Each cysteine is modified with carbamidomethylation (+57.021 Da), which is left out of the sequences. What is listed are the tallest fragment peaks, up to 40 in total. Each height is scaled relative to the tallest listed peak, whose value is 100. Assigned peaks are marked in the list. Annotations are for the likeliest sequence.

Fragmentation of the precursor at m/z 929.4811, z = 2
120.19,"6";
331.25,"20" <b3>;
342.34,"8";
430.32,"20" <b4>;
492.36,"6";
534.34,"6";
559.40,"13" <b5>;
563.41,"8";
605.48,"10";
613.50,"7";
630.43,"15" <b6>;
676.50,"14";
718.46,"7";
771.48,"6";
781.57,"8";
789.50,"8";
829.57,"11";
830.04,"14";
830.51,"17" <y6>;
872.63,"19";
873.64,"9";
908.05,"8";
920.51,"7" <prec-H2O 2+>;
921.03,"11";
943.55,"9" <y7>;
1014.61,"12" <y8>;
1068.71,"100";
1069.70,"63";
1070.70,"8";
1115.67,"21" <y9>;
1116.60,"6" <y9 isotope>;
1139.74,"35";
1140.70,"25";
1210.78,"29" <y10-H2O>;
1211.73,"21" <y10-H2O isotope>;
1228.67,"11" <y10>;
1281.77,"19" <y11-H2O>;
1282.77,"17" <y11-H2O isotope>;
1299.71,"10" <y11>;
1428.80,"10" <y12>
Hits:
  (+43.01)-TDAVEALTALNHYQIR | probable
PTMs: carbamylation on the N-terminus | Formula: C80H128N24O27 | Calculated mass: 1856.9381 Da | Precursor error: +5.1 ppm | Backbone bonds with an ion: 8 of 15 | From protein: Heterogeneous nuclear ribonucleoprotein L-like (HNRNPLL, Q8WVV9) | Organism: Homo sapiens | Neutral mass: 1856.948 Da

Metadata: The sample under study is from Homo sapiens. The peptides come from proteins digested with trypsin. How were the spectra acquired? On Orbitrap Fusion Lumos, using HCD. The fragment scans are low resolution (about ±0.5 m/z).